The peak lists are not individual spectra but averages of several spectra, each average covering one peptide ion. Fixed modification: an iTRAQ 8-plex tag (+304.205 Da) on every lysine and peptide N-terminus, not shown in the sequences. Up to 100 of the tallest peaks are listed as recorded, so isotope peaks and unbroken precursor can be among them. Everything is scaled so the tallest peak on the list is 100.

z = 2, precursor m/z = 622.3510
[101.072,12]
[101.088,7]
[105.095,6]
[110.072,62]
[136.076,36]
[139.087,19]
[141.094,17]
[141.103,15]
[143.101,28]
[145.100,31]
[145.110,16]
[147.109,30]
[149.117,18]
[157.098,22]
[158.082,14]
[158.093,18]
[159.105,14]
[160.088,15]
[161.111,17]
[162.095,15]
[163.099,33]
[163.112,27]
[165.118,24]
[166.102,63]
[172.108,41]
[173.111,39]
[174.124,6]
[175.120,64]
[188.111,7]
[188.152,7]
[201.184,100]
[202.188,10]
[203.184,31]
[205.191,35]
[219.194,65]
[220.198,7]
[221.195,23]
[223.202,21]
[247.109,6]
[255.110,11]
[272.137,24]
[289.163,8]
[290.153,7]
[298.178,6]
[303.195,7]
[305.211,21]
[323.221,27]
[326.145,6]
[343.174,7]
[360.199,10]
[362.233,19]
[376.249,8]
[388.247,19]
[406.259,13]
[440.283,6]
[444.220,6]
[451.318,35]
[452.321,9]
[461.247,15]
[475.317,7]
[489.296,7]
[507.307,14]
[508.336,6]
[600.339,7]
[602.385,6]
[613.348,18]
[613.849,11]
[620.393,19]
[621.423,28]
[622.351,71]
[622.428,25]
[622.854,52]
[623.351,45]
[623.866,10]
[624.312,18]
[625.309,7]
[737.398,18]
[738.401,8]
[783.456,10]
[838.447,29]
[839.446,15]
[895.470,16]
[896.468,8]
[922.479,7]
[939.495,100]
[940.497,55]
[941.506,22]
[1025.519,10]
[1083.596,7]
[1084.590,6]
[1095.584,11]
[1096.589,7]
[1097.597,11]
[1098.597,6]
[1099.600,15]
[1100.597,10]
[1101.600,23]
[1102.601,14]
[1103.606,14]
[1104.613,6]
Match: TTLYTANR (0.99)
Modifications: only the fixed ones
Explained intensity: 28%
From protein: Sugar phosphatase YidA (yidA, P0A8Y5)
Position in protein: 113-120
Order taken from the database: none
Interpreted peaks: y1 (175.12), y2 (289.16), y3 (360.20), y4 (461.25), y5 (624.31), y6 (737.40), y7 (838.45), b1 (406.26), b2 (507.31), b3 (620.39), b4 (783.46), y1-NH3 (158.09), y2-NH3 (272.14), y3-NH3 (343.17), y4-NH3 (444.22), b2-H2O (489.30), b3-H2O (602.39), precursor-H2O 2+ (613.35), precursor 2+ (622.35), Y immonium (136.08), tag ion (305.21), precursor-H2O 2+ 13C (613.85), precursor 2+ 13C (622.85), precursor 2+ 13C2 (623.35), y5 13C (625.31), y6 13C (738.40), y7 13C (839.45)

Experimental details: The sample was prepared from Escherichia coli. The fragmentation method was HCD.